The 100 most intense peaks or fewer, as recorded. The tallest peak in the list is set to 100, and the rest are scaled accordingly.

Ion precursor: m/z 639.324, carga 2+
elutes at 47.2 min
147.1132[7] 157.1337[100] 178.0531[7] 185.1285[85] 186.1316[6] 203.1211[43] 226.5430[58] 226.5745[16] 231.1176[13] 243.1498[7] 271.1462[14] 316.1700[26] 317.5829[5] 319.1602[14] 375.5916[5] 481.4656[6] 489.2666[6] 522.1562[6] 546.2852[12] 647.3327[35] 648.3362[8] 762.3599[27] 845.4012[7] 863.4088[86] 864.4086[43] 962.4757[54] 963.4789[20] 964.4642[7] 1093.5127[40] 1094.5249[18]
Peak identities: 147.1132 is y1 +K; 319.1602 is y3 +GD; 489.2666 is y5 +GL; 546.2852 is y6 +G; 647.3327 is y7 +T; 762.3599 is y8 +D; 863.4088 is y9 +T; 962.4757 is y10 +V; 1093.5127 is y11 +M; 185.1285 is b2 +AI; 316.1700 is b3 +M; 845.4012 is y9-H2O; 157.1337 is a2; 203.1211 is MV-CO internal; 231.1176 is MV internal; 186.1316 is b2 13C; 648.3362 is y7 13C; 864.4086 is y9 13C; 963.4789 is y10 13C; 1094.5249 is y11 13C
Peptide call: AIMVTDTGGLGDK
Match confidence: 0.99
PTMs: none; Formula: C53H92N14O20S; Backbone bonds with an ion: 9 of 12; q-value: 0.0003

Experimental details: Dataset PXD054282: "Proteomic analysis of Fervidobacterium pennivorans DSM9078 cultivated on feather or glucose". Origin (species): Fervidobacterium pennivorans DSM 9078. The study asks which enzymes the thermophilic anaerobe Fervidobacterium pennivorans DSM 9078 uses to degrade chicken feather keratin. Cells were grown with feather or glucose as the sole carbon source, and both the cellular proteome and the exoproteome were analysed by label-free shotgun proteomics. Recorded for this sample: strain: DSM 9078; genome: CP003260. Protein digestion was performed with trypsin. Instrument = Orbitrap Exploris 480.